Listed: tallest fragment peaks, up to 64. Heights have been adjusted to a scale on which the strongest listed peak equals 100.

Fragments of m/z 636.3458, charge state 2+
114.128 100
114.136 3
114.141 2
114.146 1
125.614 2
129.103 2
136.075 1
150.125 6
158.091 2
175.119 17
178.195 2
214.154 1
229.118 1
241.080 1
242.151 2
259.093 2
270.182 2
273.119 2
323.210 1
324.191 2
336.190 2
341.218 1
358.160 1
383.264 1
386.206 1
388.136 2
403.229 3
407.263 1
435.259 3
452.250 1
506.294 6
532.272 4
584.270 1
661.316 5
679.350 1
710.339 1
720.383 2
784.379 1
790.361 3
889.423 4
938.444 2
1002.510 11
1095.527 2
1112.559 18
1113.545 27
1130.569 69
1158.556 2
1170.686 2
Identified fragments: 175.119 = y1 +R | 403.229 = y3 +LD | 532.272 = y4 +E | 661.316 = y5 +E | 790.361 = y6 +E | 889.423 = y7 +V | 1002.510 = y8 +L | 1130.569 = y9 +Q | 270.182 = b2 +[+28.0313]-IQ | 383.264 = b3 +L | 158.091 = y1-NH3 | 273.119 = y2-NH3 | 386.206 = y3-NH3 | 1112.559 = y9-H2O | 1113.545 = y9-NH3 | 114.128 = a1 | 214.154 = int QL-CO | 229.118 = int VE | 241.080 = int EE-H2O | 242.151 = int QL | 259.093 = int EE | 341.218 = int QLV | 358.160 = int VEE | 388.136 = int EEE
Best match: [+28.0313]-IQLVEEELDR (probable, 90%)
Modifications: dimethylation on the N-terminus; Elemental formula: C55H94N14O20; Precursor mass error: +0.1 ppm; Cleavages seen: 8 of 9

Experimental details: The specimen is from Mus musculus. The study asks which neuronal proteins are proteolytically processed during glutamate-induced excitotoxicity, using N-terminomics (TAILS) on cultured mouse cortical neurons. Untreated neurons and neurons treated with 100 µM glutamate, with or without 20 µM calpeptin, for 30 or 240 min were differentially dimethyl-labelled and combined 1:1, in three biological replicates. These runs appear to be fractions of a calpeptin plus glutamate, 240 min, replicate 3 mix. Recorded for this sample: strain: C57BL/6; material: primary cortical neurons (embryonic, 7 days in vitro); medium: neurobasal medium with B27; extract: N-terminal peptide enrichment (TAILS); fraction: fraction 1. The proteins were cleaved with trypsin. Acquisition details: instrument LTQ Orbitrap, fragmentation HCD.